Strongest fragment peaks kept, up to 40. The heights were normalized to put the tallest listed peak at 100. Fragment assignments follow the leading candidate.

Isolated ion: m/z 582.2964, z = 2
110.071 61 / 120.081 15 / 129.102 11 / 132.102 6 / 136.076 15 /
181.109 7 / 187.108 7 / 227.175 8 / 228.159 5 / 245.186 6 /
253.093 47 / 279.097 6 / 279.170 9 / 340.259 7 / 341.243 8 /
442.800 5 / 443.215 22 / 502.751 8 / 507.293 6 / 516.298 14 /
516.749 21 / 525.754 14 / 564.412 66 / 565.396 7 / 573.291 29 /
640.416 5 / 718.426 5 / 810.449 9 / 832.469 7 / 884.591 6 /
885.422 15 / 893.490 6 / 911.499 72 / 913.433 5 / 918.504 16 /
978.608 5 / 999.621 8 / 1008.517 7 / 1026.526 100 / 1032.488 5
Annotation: 132.102 = y1; 279.170 = y2; 810.449 = y6; 911.499 = y7; 1026.526 = y8; 253.093 = b2; 885.422 = b7; 443.215 = b7++; 1032.488 = b8; 516.749 = b8++; 893.490 = y7-H2O; 1008.517 = y8-H2O; 573.291 = prec-H2O++; 110.071 = imm. H; 120.081 = imm. F
Putative IDs:
- HDTFRVEFL - almost certain
Modified residues: none | Chemical formula: C54H78N14O15 | Bonds covered: 5 of 8 | Observed mass: 1162.578 Da

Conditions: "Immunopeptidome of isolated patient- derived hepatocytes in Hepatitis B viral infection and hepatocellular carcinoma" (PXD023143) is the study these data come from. The origin of the sample is Homo sapiens. The sample: extract: HLA-I bound peptides (immunoprecipitation). The workflow contained no protease digestion step. Peptides were fragmented with HCD and the spectra were recorded on Orbitrap Fusion Lumos.